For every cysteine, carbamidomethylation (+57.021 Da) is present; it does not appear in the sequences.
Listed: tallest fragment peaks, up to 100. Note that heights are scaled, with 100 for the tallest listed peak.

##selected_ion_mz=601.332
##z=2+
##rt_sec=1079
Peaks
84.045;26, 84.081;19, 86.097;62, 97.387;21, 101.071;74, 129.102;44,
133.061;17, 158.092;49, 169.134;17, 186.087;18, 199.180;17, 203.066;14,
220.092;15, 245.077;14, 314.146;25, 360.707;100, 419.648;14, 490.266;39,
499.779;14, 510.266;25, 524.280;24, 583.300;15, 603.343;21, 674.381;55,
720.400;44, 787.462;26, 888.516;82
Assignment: NAQTLALSQQK
Confidence: confident
Calculated monoisotopic mass: 1200.6463 Da; Intensity explained: 65%; Bond coverage: 6 of 10; Organism: Nezara viridula; Measured neutral mass: 1200.649 Da; Order not shown by the fragments: N1-A2, S8-K11
Peak labels:
490.266,y4
603.343,y5
674.381,y6
787.462,y7
888.516,y8
186.087,b2
314.146,b3
129.102,y1-H2O
499.779,y9-H2O++
510.266,b5-H2O
158.092,a2
84.045,Q-NH3 immonium
84.081,K-NH3 immonium
86.097,L/I immonium
101.071,Q immonium

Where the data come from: Sample organism: Nezara viridula. The sample: material: salivary glands; sex and stage: mature female; extract: soluble protein extract, trypsin digest. The protease used was trypsin. Measurements were performed with Q Exactive Plus as the instrument.